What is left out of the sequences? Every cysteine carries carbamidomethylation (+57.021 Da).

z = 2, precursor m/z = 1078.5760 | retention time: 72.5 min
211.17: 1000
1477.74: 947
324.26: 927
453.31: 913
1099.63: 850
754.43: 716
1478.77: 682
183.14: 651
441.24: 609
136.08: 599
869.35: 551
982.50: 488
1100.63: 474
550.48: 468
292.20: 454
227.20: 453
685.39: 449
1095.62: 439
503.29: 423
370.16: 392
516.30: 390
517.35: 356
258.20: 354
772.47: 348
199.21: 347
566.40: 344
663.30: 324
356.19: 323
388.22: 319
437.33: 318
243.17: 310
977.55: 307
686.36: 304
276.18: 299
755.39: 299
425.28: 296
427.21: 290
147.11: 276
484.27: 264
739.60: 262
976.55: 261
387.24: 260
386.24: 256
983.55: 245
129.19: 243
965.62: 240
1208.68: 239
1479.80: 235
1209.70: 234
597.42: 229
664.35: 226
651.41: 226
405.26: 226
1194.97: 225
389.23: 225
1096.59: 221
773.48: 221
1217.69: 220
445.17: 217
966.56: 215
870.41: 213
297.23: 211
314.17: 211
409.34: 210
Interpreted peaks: y1 +K at 147.11, y7 at 754.43, y8 +D at 869.35, y9 +I at 982.50, y10 +I at 1095.62, y11 +I at 1208.68, y14 +PGD at 1477.74, y14^2 at 739.60, y18^2 at 965.62, b2 +LL at 227.20, b3 +P at 324.26, b4 +L at 437.33, b5 +L at 550.48, y1-H2O at 129.19, y2-H2O at 292.20, a2 at 199.21, a4 at 409.34, a6 at 651.41, imm. Y at 136.08, y7 isotope at 755.39, y8 isotope at 870.41, y9 isotope at 983.55, y10 isotope at 1096.59, y14 isotope at 1478.77
Top candidate: LLPLLEPGDIIIDGGNSEYK, probability 0.98
Mods: none | Chemical formula: C98H158N22O32 | Theoretical neutral mass: 2155.1413 Da | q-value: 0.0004 | Taxon: Exaiptasia diaphana | Precursor neutral mass: 2155.137 Da | Residues whose order the peaks leave open: P7-D9, G14-Y19

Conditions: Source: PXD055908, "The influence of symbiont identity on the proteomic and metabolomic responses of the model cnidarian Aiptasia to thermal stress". organism=Exaiptasia diaphana. Sample details: material: host tissue fraction (symbionts removed). Proteins were digested with trypsin. Spectra from Orbitrap Fusion Lumos, fragmentation method HCD. Fragment tolerance: 0.5 m/z.